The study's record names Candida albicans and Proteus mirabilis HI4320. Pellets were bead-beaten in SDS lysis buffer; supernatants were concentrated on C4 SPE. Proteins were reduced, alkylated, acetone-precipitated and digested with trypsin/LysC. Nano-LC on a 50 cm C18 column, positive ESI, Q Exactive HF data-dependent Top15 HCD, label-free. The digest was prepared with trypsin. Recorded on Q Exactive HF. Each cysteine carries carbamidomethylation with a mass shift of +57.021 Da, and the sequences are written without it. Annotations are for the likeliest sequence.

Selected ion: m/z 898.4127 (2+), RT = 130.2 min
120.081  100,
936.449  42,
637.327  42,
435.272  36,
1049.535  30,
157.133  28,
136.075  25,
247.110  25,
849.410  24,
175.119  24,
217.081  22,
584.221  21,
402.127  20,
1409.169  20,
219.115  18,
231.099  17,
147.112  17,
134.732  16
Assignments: 175.119 -> y1 +R; 435.272 -> y3 +FL; 637.327 -> y5 +SD; 849.410 -> y7 +PD; 936.449 -> y8 +S; 1049.535 -> y9 +L; 402.127 -> b4; 219.115 -> int(VM[Oxidation]-CO); 247.110 -> int(VM[Oxidation]); 120.081 -> F immonium
Call: DGNDVM[Oxidation]VLSPDSDFLR
Reliability: 90%
Lower-ranked matches: -
Formula: C75H118N20O29S | Matched intensity: 69% | Bonds covered: 7 of 15 | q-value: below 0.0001 | Protein: Protein HflC (hflC, B4F269)